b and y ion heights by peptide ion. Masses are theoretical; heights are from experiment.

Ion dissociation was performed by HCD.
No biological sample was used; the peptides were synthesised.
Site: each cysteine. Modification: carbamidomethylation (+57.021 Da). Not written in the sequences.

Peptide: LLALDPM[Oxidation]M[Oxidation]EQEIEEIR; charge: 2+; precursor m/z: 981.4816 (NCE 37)
[175.1190, 206] y1
[227.1754, 1000] b2
[288.2030, 346] y2
[298.2125, 521] b3
[411.2966, 20] b4
[417.2456, 162] y3
[526.3235, 14] b5
[546.2882, 215] y4
[659.3723, 227] y5
[670.2971, 26] y10^2+
[718.8234, 202] y11^2+
[770.4117, 36] b7
[788.4149, 188] y6
[916.4734, 261] y7
[1045.5160, 259] y8
[1174.5482, 14] b10
[1192.5514, 99] y9
[1339.5868, 18] y10
[1436.6396, 54] y11
[1551.6665, 15] y12

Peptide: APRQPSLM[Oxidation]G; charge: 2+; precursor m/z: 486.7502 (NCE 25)
[169.0972, 18] b2
[223.0747, 695] y2
[275.6584, 5] b5^2+
[319.1745, 59] b6^2+
[325.1983, 46] b3
[336.1588, 131] y3
[375.7165, 180] b7^2+
[423.1908, 17] y4
[449.2342, 812] b8^2+
[451.2317, 263] y8^2+
[453.2568, 203] b4
[520.2436, 143] y5
[550.3096, 28] b5
[637.3416, 209] b6
[648.3021, 16] y6
[750.4257, 1000] b7
[804.4033, 87] y7
[901.4560, 27] y8

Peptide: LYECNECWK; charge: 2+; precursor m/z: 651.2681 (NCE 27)
[147.1128, 77] y1
[277.1547, 288] b2
[333.1921, 104] y2
[406.1973, 56] b3
[448.6731, 28] y6^2+
[493.2228, 123] y3
[513.1944, 44] y7^2+
[594.7261, 140] y8^2+
[622.2654, 68] y4
[736.3083, 160] y5
[896.3389, 455] y6
[1025.3815, 1000] y7
[1188.4448, 275] y8

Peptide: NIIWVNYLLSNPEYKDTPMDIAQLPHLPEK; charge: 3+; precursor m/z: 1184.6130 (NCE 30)
[228.1343, 1000] b2
[341.2183, 777] b3
[373.2082, 350] y3
[486.2922, 91] y4
[527.2977, 370] b4
[623.3511, 53] y5
[626.3661, 139] b5
[720.4039, 474] y6
[740.4090, 42] b6
[744.8976, 83] y13^2+
[833.4880, 133] y7
[903.4723, 114] b7
[961.5466, 41] y8
[998.5140, 54] y17^2+
[1016.5564, 45] b8
[1032.5836, 120] y9
[1111.5618, 66] y19^2+
[1145.6677, 126] y10
[1168.5833, 42] y20^2+
[1204.0856, 42] b20^2+
[1212.0992, 43] y21^2+
[1268.6412, 57] y22^2+
[1325.1832, 51] y23^2+
[1330.7155, 34] b11
[1406.7150, 33] y24^2+
[1465.2439, 387] b25^2+
[1488.7880, 136] y13
[1589.8356, 44] y14

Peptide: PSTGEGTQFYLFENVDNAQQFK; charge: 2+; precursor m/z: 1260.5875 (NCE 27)
[147.1128, 65] y1
[185.0921, 42] b2
[286.1397, 72] b3
[294.1812, 343] y2
[343.1612, 71] b4
[422.2398, 367] y3
[472.2038, 481] b5
[529.2253, 97] b6
[550.2984, 306] y4
[621.3355, 284] y5
[630.2729, 171] b7
[735.3784, 608] y6
[758.3315, 369] b8
[850.4053, 631] y7
[905.4000, 425] b9
[949.4738, 226] y8
[1063.5167, 598] y9
[1068.4633, 440] b10
[1118.0212, 63] y19^2+
[1168.5452, 77] y20^2+
[1181.5474, 496] b11
[1192.5593, 658] y10
[1328.6157, 234] b12
[1339.6277, 1000] y11
[1452.7118, 742] y12
[1457.6583, 208] b13
[1571.7013, 70] b14
[1615.7751, 486] y13
[1670.7697, 82] b15
[1762.8435, 245] y14
[1785.7966, 75] b16
[1890.9021, 71] y15
[1991.9498, 42] y16

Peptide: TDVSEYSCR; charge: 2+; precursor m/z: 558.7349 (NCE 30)
[175.1190, 57] y1
[217.0819, 669] b2
[316.1503, 173] b3
[335.1496, 52] y2
[401.1634, 19] y6^2+
[403.1823, 57] b4
[422.1816, 161] y3
[450.6976, 55] y7^2+
[585.2449, 422] y4
[714.2875, 343] y5
[801.3196, 1000] y6
[900.3880, 341] y7
[1015.4149, 54] y8

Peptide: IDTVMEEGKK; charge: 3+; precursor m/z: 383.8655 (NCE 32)
[147.1128, 156] y1
[229.1183, 171] b2
[275.2078, 80] y2
[330.1660, 89] b3
[332.2292, 264] y3
[361.1811, 46] y6^2+
[410.7153, 60] y7^2+
[429.2344, 8] b4
[461.2718, 255] y4
[518.7526, 24] y9^2+
[590.3144, 407] y5
[721.3549, 1000] y6
[820.4233, 283] y7

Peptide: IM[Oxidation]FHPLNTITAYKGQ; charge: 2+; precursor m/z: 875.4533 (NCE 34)
[147.0764, 156] y1
[204.0979, 119] y2
[261.1267, 431] b2
[332.1928, 1000] y3
[408.1952, 234] b3
[435.2206, 49] b7^2+
[485.7444, 220] b8^2+
[495.2562, 305] y4
[542.2864, 32] b9^2+
[545.2541, 513] b4
[566.2933, 128] y5
[592.8102, 117] b10^2+
[603.3299, 13] y11^2+
[628.3288, 30] b11^2+
[642.3068, 41] b5
[667.3409, 179] y6
[671.8593, 34] y12^2+
[755.3909, 114] b6
[773.9080, 27] b13^2+
[780.4250, 40] y7
[802.4187, 52] b14^2+
[869.4338, 142] b7
[881.4727, 31] y8
[970.4815, 237] b8
[995.5156, 72] y9
[1083.5656, 106] b9
[1108.5997, 21] y10
[1184.6133, 80] b10
[1205.6525, 283] y11
[1255.6504, 196] b11
[1342.7114, 28] y12
[1418.7137, 116] b12
[1489.7798, 17] y13

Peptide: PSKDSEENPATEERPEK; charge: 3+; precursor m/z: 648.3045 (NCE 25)
[147.1128, 101] y1
[157.0972, 59] b3^2+
[185.0921, 199] b2
[313.1870, 227] b3
[329.6796, 102] y5^2+
[373.2082, 90] y3
[387.1692, 50] b7^2+
[428.2140, 155] b4
[444.1907, 258] b8^2+
[444.7247, 90] y7^2+
[492.7171, 274] b9^2+
[515.2460, 80] b5
[528.2357, 614] b10^2+
[528.7697, 776] y9^2+
[578.7595, 100] b11^2+
[585.7911, 170] y10^2+
[643.2808, 317] b12^2+
[644.2886, 73] b6
[650.3124, 187] y11^2+
[658.3519, 124] y5
[714.8337, 75] y12^2+
[758.3497, 334] y13^2+
[773.3312, 119] b7
[785.8526, 192] b14^2+
[787.3945, 243] y6
[815.8632, 900] y14^2+
[879.9106, 587] y15^2+
[887.3741, 470] b8
[888.4421, 1000] y7
[898.9003, 162] b16^2+
[923.4267, 537] y16^2+
[959.4792, 134] y8
[1056.5320, 229] y9

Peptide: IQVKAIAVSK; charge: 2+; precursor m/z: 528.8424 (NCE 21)
[147.1128, 316] y1
[234.1448, 389] y2
[242.1499, 863] b2
[333.2133, 81] y3
[341.2183, 391] b3
[404.2504, 81] y4
[408.2711, 90] y8^2+
[472.3004, 344] y9^2+
[588.3715, 185] y6
[653.4344, 72] b6
[716.4665, 406] y7
[815.5349, 1000] y8
[823.5400, 226] b8
[910.5720, 111] b9

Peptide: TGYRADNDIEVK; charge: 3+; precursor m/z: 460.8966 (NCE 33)
[147.1128, 847] y1
[159.0764, 326] b2
[239.6241, 24] b4^2+
[244.6576, 16] y4^2+
[246.1812, 1000] y2
[275.1426, 5] b5^2+
[322.1397, 7] b3
[332.6561, 34] b6^2+
[375.2238, 249] y3
[389.6776, 13] b7^2+
[447.1910, 102] b8^2+
[478.2408, 33] b4
[488.3079, 297] y4
[503.7331, 9] b9^2+
[530.2751, 60] y9^2+
[549.2780, 23] b5
[603.3348, 113] y5
[611.8068, 350] y10^2+
[640.3175, 967] y11^2+
[664.3049, 108] b6
[717.3777, 53] y6
[778.3478, 39] b7
[832.4047, 21] y7
[893.3748, 229] b8
[903.4418, 23] y8
[1006.4589, 79] b9
[1135.5015, 31] b10